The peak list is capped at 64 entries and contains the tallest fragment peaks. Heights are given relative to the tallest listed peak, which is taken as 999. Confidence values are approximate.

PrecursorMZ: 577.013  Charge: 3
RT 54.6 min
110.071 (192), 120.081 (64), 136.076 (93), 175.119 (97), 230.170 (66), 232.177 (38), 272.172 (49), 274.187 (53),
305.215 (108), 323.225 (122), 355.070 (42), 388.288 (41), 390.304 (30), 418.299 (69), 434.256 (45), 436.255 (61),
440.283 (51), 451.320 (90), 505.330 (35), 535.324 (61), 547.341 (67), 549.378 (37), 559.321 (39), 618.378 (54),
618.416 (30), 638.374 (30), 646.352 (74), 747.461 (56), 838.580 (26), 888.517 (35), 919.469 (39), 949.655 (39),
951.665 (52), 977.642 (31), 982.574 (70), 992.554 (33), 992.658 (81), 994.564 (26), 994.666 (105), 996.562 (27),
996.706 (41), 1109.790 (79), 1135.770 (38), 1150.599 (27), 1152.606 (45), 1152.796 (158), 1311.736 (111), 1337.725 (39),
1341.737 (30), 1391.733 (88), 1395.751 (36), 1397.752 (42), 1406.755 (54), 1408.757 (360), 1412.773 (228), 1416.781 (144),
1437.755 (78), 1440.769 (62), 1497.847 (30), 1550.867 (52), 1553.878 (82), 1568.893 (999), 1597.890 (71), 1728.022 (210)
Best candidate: (tmtpro)-ISLEFNNK(tmtpro)R 90%
Modifications: a TMTpro tag on the N-terminus and a TMTpro tag on K8
Elemental formula: C65[13C]14H131N17[15N]4O21
Calculated mass: 1728.0179 Da
Backbone bonds with an ion: 5 of 8
Precursor neutral mass: 1728.017 Da
Order taken from the database: F5-K8
Ions assigned:
110.071 (192) (?), 120.081 (64) (F immonium), 136.076 (93) (?), 175.119 (97) (y1), 230.170 (66) (?), 232.177 (38) (?), 272.172 (49) (?), 274.187 (53) (?),
305.215 (108) (cleaved tag), 323.225 (122) (?), 355.070 (42) (?), 388.288 (41) (?), 390.304 (30) (a1), 418.299 (69) (b1), 434.256 (45) (?), 436.255 (61) (?),
440.283 (51) (?), 451.320 (90) (?), 505.330 (35) (b2), 535.324 (61) (?), 547.341 (67) (?), 549.378 (37) (?), 559.321 (39) (?), 618.378 (54) (?),
618.416 (30) (b3), 638.374 (30) (?), 646.352 (74) (?), 747.461 (56) (b4), 838.580 (26) (?), 888.517 (35) (?), 919.469 (39) (?), 949.655 (39) (?),
951.665 (52) (?), 977.642 (31) (?), 982.574 (70) (y5), 992.554 (33) (?), 992.658 (81) (?), 994.564 (26) (?), 994.666 (105) (?), 996.562 (27) (?),
996.706 (41) (?), 1109.790 (79) (?), 1135.770 (38) (?), 1150.599 (27) (?), 1152.606 (45) (?), 1152.796 (158) (?), 1311.736 (111) (y8), 1337.725 (39) (?),
1341.737 (30) (?), 1391.733 (88) (?), 1395.751 (36) (?), 1397.752 (42) (?), 1406.755 (54) (?), 1408.757 (360) (?), 1412.773 (228) (?), 1416.781 (144) (?),
1437.755 (78) (?), 1440.769 (62) (?), 1497.847 (30) (?), 1550.867 (52) (?), 1553.878 (82) (?), 1568.893 (999) (?), 1597.890 (71) (?), 1728.022 (210) (?)

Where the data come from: This sample is of Rattus norvegicus origin. Sample conditions: material: hippocampus; time: aged (70 weeks old at start); tmt mix: ethanol gavage and water gavage rats; fraction: 5. Proteins were digested with trypsin. What were the spectra measured on? Q Exactive HF.